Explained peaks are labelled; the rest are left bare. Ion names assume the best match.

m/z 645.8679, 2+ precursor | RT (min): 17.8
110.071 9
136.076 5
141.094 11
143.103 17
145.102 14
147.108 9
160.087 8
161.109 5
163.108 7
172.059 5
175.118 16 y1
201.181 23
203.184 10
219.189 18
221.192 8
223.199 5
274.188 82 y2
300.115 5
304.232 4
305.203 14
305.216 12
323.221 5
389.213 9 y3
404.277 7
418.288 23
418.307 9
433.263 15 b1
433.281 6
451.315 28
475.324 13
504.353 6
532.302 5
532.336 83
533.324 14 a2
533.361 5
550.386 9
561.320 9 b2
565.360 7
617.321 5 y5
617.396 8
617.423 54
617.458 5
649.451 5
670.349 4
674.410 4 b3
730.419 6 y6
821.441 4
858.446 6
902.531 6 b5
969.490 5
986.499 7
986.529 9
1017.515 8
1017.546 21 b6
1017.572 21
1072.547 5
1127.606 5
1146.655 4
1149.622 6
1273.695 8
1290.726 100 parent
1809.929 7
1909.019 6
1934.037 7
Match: [iTRAQ8plex]-QQLIDDVR
Estimated probability: 99%
Modified residues: an iTRAQ 8-plex tag on the N-terminus | Theoretical neutral mass: 1289.7246 Da | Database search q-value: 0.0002 | From protein: 6-phosphogluconate dehydrogenase, decarboxylating (Ahy_A04g017421, A0A445DAZ1) | Taxon: Arachis hypogaea | Observed mass: 1289.721 Da | Residues whose order the peaks leave open: I4-D5

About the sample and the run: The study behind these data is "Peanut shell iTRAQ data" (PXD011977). Taxonomy: Arachis hypogaea. Conditions of this sample: run type: fraction series; material: shell; extract: high-pH reversed-phase peptide fraction; itraq channels: mixed treatment conditions. Digestion enzyme: trypsin. MS used: TripleTOF 5600.